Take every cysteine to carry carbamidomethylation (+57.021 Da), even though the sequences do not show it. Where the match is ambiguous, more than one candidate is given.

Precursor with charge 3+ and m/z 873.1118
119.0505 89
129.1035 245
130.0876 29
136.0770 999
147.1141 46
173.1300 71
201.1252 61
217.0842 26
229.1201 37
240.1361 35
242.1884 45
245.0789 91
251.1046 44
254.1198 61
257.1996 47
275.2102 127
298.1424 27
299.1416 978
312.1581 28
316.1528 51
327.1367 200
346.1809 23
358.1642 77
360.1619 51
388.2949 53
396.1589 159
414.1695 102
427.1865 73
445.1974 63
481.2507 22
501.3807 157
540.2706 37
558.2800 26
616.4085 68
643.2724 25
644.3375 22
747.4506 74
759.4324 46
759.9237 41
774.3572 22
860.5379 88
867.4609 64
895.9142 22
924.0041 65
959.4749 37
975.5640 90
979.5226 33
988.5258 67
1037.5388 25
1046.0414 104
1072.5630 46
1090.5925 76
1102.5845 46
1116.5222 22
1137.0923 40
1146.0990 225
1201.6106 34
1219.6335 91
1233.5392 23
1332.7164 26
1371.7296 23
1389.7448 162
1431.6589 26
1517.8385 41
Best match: YYSLDELSEKGIEDDLMDLIKK
Confidence: secure
Error: +9.7 ppm
Share of listed intensity explained: 87%
Cleavages seen: 19 of 21
Precursor neutral mass: 2616.314 Da
Assigned peaks: y1 (147.1141) | y2 (275.2102) | y3 (388.2949) | y4 (501.3807) | y5 (616.4085) | y6 (747.4506) | y7 (860.5379) | y8 (975.5640) | y9 (1090.5925) | y10 (1219.6335) | y11 (1332.7164) | y12 (1389.7448) | y13 (1517.8385) | y15^2 (867.4609) | y16^2 (924.0041) | y17^2 (988.5258) | y18^2 (1046.0414) | y19^2 (1102.5845) | y20^2 (1146.0990) | b2 (327.1367) | b3 (414.1695) | y1-H2O (129.1035) | y1-NH3 (130.0876) | y2-H2O (257.1996) | y12-H2O (1371.7296) | y17-H2O^2 (979.5226) | y20-H2O^2 (1137.0923) | b3-H2O (396.1589) | a2 (299.1416) | SL-CO internal (173.1300) | SL internal (201.1252) | SE internal (217.0842) | LD internal (229.1201) | IK internal (242.1884) | DE internal (245.0789) | YS internal (251.1046) | SLD-H2O internal (298.1424) | SLD internal (316.1528) | LDE internal (358.1642) | DLM internal (360.1619) | SLDE internal (445.1974) | immonium Y (136.0770)

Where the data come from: Organism(s): Homo sapiens. Proteolysis was carried out with trypsin. Fragmentation: HCD.